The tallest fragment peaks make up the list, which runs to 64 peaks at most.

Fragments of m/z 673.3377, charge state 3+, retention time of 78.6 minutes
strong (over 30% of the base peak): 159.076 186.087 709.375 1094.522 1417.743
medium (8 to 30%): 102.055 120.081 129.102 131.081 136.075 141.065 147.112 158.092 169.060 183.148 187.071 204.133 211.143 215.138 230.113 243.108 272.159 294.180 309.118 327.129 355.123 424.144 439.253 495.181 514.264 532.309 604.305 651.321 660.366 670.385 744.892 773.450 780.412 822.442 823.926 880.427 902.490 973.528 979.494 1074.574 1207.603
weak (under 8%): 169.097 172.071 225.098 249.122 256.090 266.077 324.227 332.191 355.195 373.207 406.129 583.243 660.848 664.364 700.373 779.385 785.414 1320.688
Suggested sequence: ANGESAAPLLDVTQHGYFK
Certainty: high
Not ruled out: none found
Modified residues: none; Theoretical neutral mass: 2016.9905 Da; Precursor error: +0.4 ppm; Backbone bonds with an ion: 16 of 18; Measured neutral mass: 2016.991 Da; Residues the ladder does not order: A1-N2, G16-Y17
Interpreted peaks: 147.112 = y1; 294.180 = y2; 514.264 = y4; 651.321 = y5; 779.385 = y6; 880.427 = y7; 979.494 = y8; 1094.522 = y9; 1207.603 = y10; 604.305 = y10^2+; 1320.688 = y11; 660.848 = y11^2+; 1417.743 = y12; 709.375 = y12^2+; 744.892 = y13^2+; 780.412 = y14^2+; 823.926 = y15^2+; 186.087 = b2; 243.108 = b3; 129.102 = y1-H2O; 249.122 = y4-NH3^2+; 700.373 = y12-H2O^2+; 169.060 = b2-NH3; 225.098 = b3-H2O; 355.123 = b4-NH3; 583.243 = b7-H2O; 158.092 = a2; 131.081 = int SA-CO; 141.065 = int SA-H2O; 159.076 = int SA; 169.097 = int AP; 172.071 = int NG; 183.148 = int PL-CO; 187.071 = int GE; 211.143 = int PL; 230.113 = int TQ; 324.227 = int PLL; 439.253 = int PLLD; 102.055 = Imm-E; 120.081 = Imm-F; 136.075 = Imm-Y

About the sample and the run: The sample analysed here came from Marchantia polymorpha. Sample details: run type: fraction series; material: thallus with rhizoids; pooled conditions: Tak-1, Tak-2, Mpfer-1, Mpmri-1; extract: strong cation exchange fractionation; fraction: SCX fraction 7. The peptides result from digestion with trypsin. Fragmentation: HCD; instrument: Q Exactive Plus.